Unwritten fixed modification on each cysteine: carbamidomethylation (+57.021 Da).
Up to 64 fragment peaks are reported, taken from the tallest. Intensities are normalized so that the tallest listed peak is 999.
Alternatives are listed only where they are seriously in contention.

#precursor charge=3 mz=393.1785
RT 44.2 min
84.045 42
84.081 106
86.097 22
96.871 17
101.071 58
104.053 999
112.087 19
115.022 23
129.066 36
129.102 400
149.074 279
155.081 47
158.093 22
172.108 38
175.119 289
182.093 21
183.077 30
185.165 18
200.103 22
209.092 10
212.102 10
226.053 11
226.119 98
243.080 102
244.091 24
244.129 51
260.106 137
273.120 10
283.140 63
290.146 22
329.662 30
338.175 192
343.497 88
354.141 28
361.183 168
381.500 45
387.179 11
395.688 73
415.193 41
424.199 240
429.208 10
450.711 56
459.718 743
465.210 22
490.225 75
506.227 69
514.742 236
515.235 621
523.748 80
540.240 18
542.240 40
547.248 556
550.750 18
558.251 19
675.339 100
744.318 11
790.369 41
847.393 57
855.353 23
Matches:
1) MQAGDKGEADR, 90%
Modified residues: none | Calculated mass: 1176.5193 Da | Intensity explained: 79% | Backbone bonds with an ion: 10 of 10 | Neutral mass: 1176.514 Da | Order taken from the database: none
Marked peaks: imm(E-H2O) at 84.05, imm(K-NH3) at 84.08, imm(Q) at 101.07, imm(M) at 104.05, imm(R-NH3) at 112.09, internal AG at 129.07, y1-NH3 at 158.09, internal QA-CO at 172.11, y1 at 175.12, internal QA at 200.10, b2-NH3 at 243.08, internal AGD at 244.09, internal DK at 244.13, b2 at 260.11, y2-NH3 at 273.12, y2 at 290.15, y6-NH3^2+ at 329.66, y6^2+ at 338.18, y3 at 361.18, precursor-H2O^3+ at 387.18, y7^2+ at 395.69, y8-H2O^2+ at 415.19, y8^2+ at 424.20, y9-H2O^2+ at 450.71, y9^2+ at 459.72, y4 at 490.23, y10-H2O^2+ at 514.74, y10-NH3^2+ at 515.24, y10^2+ at 523.75, y5 at 547.25, y6 at 675.34, y7 at 790.37, y8 at 847.39

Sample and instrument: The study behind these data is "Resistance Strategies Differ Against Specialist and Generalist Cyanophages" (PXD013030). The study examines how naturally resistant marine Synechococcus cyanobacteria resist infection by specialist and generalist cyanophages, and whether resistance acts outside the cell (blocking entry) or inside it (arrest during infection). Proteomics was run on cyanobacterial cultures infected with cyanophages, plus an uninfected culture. Digestion was done with trypsin. Data were collected with HCD fragmentation on Q Exactive.